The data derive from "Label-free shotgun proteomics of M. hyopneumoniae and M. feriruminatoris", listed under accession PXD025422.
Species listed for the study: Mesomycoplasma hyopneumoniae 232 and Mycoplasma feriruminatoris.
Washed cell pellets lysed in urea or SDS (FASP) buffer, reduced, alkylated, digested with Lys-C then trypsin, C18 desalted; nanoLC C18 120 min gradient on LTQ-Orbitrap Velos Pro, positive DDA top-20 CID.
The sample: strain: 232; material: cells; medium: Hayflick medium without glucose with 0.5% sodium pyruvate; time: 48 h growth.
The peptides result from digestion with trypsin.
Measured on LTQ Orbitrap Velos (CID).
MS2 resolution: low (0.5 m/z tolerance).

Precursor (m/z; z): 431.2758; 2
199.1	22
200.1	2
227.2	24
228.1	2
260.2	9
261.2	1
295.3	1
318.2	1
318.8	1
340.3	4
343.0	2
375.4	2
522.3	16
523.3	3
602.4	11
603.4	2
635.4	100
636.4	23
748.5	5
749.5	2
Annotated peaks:
mz,ion
260.2,y2+ +IK
375.4,y3+ +D
522.3,y4+ +F
635.4,y5+ +I
748.5,y6+ +L
227.2,b2+ +LL
340.3,b3+ +I
602.4,b5+ +FD
199.1,a2+
523.3,y4+ isotope
603.4,b5+ isotope
636.4,y5+ isotope
749.5,y6+ isotope
Possible identities:
1. LLIFDIK | confident, 99%
Modifications: none; Monoisotopic mass: 860.5371 Da; Explained intensity: 95%; Bonds covered: 5 of 6; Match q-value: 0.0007; Protein's organism: Mesomycoplasma hyopneumoniae; Precursor neutral mass: 860.537 Da; Stretches of unproven order: I6-K7